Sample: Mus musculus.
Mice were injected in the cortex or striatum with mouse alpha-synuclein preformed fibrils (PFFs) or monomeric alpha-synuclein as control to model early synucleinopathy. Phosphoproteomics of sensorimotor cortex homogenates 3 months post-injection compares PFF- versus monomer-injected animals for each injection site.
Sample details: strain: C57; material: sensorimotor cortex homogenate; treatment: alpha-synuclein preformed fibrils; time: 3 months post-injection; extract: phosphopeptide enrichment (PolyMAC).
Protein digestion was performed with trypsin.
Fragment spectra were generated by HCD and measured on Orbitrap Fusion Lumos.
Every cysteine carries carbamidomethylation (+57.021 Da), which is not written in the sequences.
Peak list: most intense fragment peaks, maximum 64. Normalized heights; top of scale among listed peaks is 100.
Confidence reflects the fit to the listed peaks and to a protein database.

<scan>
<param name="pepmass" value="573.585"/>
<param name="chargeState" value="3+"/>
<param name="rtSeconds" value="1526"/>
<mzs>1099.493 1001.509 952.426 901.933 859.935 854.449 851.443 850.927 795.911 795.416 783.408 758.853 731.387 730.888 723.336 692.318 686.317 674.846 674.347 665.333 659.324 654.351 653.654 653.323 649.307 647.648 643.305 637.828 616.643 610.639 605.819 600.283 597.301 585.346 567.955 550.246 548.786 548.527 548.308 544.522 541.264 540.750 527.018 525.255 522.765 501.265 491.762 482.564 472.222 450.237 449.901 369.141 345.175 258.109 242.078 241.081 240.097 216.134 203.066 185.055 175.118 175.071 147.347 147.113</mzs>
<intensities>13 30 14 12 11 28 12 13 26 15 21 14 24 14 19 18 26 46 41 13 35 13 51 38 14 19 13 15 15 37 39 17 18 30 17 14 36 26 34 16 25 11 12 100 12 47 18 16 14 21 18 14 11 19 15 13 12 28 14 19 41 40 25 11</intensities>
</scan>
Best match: DSGSSSVFAES[+79.9663]PGGKAR
Match confidence: secure
Next best: none found
Elemental formula: C67H108N21O30P | Calculated monoisotopic mass: 1717.7309 Da | Cleavages seen: 6 of 16 | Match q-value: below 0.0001 | Residues whose order the peaks leave open: D1-S2, G3-S5, S6-V7, A9-S11, P12-A16
Annotation:
ion	m/z
a2	175.071
y1	175.118
b2-18	185.055
b2	203.066
b3-18	242.078
y10-98^2+	501.265
y10^2+	550.246
y6	585.346
y13-98^2+	637.828
y12^2+	643.305
y15^2+	758.853
y8-98	783.408
y9-98	854.449
y9	952.426
y10-98	1001.509
y10	1099.493